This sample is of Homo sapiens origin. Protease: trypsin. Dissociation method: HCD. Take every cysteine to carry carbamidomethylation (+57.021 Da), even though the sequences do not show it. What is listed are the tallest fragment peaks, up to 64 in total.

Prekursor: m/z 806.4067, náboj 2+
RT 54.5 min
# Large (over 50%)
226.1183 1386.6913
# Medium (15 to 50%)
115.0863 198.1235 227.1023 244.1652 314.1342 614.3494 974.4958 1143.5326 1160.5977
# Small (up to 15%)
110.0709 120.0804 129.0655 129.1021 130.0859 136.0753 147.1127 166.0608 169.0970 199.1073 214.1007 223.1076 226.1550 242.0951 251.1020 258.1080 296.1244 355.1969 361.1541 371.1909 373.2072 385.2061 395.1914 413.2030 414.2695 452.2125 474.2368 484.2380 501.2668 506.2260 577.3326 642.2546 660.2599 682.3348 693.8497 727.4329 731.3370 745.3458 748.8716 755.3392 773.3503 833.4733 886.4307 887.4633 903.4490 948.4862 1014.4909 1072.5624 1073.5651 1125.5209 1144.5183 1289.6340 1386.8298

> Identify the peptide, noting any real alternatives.
- PQPESVSCILQEPK | near certain

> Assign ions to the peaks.
129.10 (y1-H2O), 130.09 (y1-NH3), 147.11 (y1), 198.12 (a2), 199.11 (int PE-CO), 226.12 (b2), 226.16 (y2-H2O), 227.10 (int PE), 244.17 (y2), 258.11 (int QE), 296.12 (int PES-H2O), 314.13 (int PES), 355.20 (y3-H2O), 361.15 (int SCI), 371.19 (int LQE), 373.21 (y3), 413.20 (int PESV), 452.21 (b4), 474.24 (int SCIL), 484.24 (y4-NH3), 501.27 (y4), 614.35 (y5), 660.26 (int PESVSC), 693.85 (y12++), 727.43 (y6), 748.87 (y13-H2O++), 887.46 (y7), 974.50 (y8), 1073.57 (y9), 1160.60 (y10), 1289.63 (y11), 1386.69 (y12)

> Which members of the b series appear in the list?
b2 and b4.

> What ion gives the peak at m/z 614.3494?
At m/z 614.3494: y5, corresponding to the last 5 residues (LQEPK), charge 1+.

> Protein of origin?
Inhibitor of nuclear factor kappa-B kinase subunit beta (IKBKB, O14920), residues 405 to 418.

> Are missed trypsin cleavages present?
Zero.